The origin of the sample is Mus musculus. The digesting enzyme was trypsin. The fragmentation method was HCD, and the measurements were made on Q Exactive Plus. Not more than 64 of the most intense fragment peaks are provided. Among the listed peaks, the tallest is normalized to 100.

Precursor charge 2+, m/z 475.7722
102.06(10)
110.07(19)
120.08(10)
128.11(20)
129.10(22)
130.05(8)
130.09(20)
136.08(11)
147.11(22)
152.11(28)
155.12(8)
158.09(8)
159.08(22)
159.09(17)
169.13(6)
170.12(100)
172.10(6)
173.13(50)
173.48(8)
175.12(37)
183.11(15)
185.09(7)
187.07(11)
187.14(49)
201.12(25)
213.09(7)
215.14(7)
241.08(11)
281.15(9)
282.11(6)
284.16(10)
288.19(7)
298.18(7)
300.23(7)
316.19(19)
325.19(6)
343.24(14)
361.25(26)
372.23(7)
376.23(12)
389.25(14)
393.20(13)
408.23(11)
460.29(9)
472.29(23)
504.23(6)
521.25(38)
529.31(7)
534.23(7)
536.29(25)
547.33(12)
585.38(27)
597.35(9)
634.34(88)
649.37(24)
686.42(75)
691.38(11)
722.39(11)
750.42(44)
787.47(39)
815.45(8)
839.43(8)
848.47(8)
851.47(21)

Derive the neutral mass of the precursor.
949.530 Da, from (m/z − 1.00728) × 2.

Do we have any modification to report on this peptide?
The answer is yes: oxidation on M5 and hydroxyisobutyrylation on K6.

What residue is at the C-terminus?
R, that is, arginine.

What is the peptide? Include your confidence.
VTTLM[+15.9949]K[+86.0368]R (confidence 90%)

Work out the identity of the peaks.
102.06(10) n/a
110.07(19) n/a
120.08(10) n/a
128.11(20) n/a
129.10(22) n/a
130.05(8) n/a
130.09(20) n/a
136.08(11) n/a
147.11(22) n/a
152.11(28) n/a
155.12(8) n/a
158.09(8) y1-NH3
159.08(22) n/a
159.09(17) n/a
169.13(6) n/a
170.12(100) n/a
172.10(6) n/a
173.13(50) a2
173.48(8) n/a
175.12(37) y1
183.11(15) b2-H2O
185.09(7) n/a
187.07(11) n/a
187.14(49) n/a
201.12(25) b2
213.09(7) n/a
215.14(7) n/a
241.08(11) n/a
281.15(9) n/a
282.11(6) n/a
284.16(10) b3-H2O
288.19(7) n/a
298.18(7) internal TTL-H2O
300.23(7) n/a
316.19(19) internal TTL
325.19(6) y4(2+)
343.24(14) n/a
361.25(26) n/a
372.23(7) y2-NH3
376.23(12) n/a
389.25(14) y2
393.20(13) n/a
408.23(11) n/a
460.29(9) n/a
472.29(23) y3-CH4SO
504.23(6) n/a
521.25(38) n/a
529.31(7) n/a
534.23(7) n/a
536.29(25) y3
547.33(12) n/a
585.38(27) y4-CH4SO
597.35(9) n/a
634.34(88) n/a
649.37(24) y4
686.42(75) y5-CH4SO
691.38(11) n/a
722.39(11) n/a
750.42(44) y5
787.47(39) y6-CH4SO
815.45(8) n/a
839.43(8) n/a
848.47(8) n/a
851.47(21) y6

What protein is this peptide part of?
CaM kinase-like vesicle-associated protein (Camkv, Q3UHL1), residues 319 to 325.

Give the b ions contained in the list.
b2.

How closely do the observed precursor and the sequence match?
Compared with the calculated m/z (475.7706), the error amounts to +3.4 ppm.